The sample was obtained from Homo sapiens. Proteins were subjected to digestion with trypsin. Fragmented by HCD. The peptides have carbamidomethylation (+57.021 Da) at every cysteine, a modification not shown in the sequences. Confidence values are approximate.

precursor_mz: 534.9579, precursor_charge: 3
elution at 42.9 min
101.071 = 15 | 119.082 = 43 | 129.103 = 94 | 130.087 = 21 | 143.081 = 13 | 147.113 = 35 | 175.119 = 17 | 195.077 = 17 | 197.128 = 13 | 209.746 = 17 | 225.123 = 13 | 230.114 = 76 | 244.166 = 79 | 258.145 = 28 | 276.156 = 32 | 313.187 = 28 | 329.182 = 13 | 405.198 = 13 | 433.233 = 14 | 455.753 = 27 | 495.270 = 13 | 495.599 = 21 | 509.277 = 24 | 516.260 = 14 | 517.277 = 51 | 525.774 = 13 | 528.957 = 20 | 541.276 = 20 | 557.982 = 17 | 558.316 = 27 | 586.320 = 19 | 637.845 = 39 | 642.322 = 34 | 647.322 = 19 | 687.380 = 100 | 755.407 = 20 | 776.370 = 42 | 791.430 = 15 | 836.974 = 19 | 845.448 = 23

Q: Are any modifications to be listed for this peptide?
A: Nope.

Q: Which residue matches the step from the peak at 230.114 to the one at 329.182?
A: Spacing 99.068 -> valine (V), residue mass 99.068.

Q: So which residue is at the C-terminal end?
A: K, lysine.

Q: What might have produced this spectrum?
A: {"TQVKELKEEIEEK": "near certain"}

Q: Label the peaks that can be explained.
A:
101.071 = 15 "immonium Q" | 119.082 = 43 "?" | 129.103 = 94 "y1-H2O" | 130.087 = 21 "y1-NH3" | 143.081 = 13 "?" | 147.113 = 35 "y1" | 175.119 = 17 "?" | 195.077 = 17 "?" | 197.128 = 13 "?" | 209.746 = 17 "?" | 225.123 = 13 "?" | 230.114 = 76 "b2" | 244.166 = 79 "?" | 258.145 = 28 "y2-H2O" | 276.156 = 32 "y2" | 313.187 = 28 "?" | 329.182 = 13 "b3" | 405.198 = 13 "y3" | 433.233 = 14 "?" | 455.753 = 27 "?" | 495.270 = 13 "?" | 495.599 = 21 "?" | 509.277 = 24 "y8++" | 516.260 = 14 "?" | 517.277 = 51 "?" | 525.774 = 13 "?" | 528.957 = 20 "precursor-H2O+++" | 541.276 = 20 "?" | 557.982 = 17 "?" | 558.316 = 27 "?" | 586.320 = 19 "b5" | 637.845 = 39 "y10++" | 642.322 = 34 "?" | 647.322 = 19 "y5" | 687.380 = 100 "y11++" | 755.407 = 20 "?" | 776.370 = 42 "y6" | 791.430 = 15 "?" | 836.974 = 19 "?" | 845.448 = 23 "?"

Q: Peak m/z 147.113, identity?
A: That peak, m/z 147.113, is y1: the last residue (K), charge 1+.